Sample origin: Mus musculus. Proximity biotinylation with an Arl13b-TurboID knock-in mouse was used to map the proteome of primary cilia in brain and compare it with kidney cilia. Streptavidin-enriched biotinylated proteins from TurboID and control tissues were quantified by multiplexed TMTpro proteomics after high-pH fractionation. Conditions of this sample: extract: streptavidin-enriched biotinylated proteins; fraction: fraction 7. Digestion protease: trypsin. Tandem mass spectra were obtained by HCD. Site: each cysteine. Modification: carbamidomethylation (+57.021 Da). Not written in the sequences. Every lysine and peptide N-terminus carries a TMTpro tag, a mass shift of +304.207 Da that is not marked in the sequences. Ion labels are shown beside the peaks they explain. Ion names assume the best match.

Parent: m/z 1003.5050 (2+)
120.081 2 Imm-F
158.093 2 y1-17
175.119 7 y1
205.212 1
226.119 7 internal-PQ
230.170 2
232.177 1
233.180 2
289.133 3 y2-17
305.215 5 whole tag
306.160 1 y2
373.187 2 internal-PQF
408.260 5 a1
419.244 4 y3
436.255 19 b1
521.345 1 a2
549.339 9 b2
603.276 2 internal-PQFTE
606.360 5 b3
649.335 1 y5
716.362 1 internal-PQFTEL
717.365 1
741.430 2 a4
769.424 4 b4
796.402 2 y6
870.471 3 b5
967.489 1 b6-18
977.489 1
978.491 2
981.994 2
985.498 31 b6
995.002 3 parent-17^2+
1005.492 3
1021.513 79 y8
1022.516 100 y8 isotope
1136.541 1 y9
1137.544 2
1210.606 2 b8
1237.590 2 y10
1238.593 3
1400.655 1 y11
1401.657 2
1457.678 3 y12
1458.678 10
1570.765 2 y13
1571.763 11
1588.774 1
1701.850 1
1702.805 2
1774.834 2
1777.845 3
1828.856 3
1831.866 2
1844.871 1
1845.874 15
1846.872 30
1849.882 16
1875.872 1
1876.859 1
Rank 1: MLGYTDPQFTELMR, probability 99%
PTMs: only the fixed ones
Chemical formula: C83[13C]7H141N19[15N]2O26S2
Monoisotopic mass: 2004.9974 Da
Explained intensity: 72%
Backbone bonds with an ion: 11 of 13
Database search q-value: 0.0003
Specificity: one end was not made by the enzyme
Stretches of unproven order: P7-Q8, T10-E11